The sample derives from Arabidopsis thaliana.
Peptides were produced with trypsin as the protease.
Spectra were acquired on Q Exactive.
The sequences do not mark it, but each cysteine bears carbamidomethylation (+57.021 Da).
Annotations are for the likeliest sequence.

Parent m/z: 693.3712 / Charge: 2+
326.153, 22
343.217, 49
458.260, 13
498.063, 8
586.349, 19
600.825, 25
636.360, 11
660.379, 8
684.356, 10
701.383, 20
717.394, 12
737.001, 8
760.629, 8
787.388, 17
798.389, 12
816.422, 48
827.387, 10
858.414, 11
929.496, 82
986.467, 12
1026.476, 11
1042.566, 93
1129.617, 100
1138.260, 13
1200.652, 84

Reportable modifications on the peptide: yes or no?
No modifications to list.

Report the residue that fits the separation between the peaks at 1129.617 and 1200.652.
Here the gap is 71.035, a match for alanine (A) with its residue mass of 71.037.

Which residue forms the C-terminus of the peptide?
Lysine, i.e. K.

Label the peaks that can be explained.
y10 at 1129.617, y9 at 1042.566, y11 at 1200.652, y8 at 929.496, y7 at 816.422, y11++ at 600.825, y6 at 701.383, y5 at 586.349, y4 at 458.260, y7-H2O at 798.389, b10-NH3 at 1026.476, prec-H2O++ at 684.356

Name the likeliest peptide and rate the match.
NAASLLDDKDPVK (99%)

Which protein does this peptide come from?
Plasma membrane fusion protein (At5g42765, F4K329), residues 158 to 170 (other genes whose proteins hold it: 2).

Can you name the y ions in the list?
y4, y5, y6, y7, y8, y9, y10 and y11.

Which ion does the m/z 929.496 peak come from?
m/z 929.496 corresponds to y8, i.e. the last 8 residues (LDDKDPVK), charge 1+.

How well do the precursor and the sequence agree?
We calculate m/z 693.3672, so the error is +5.8 ppm.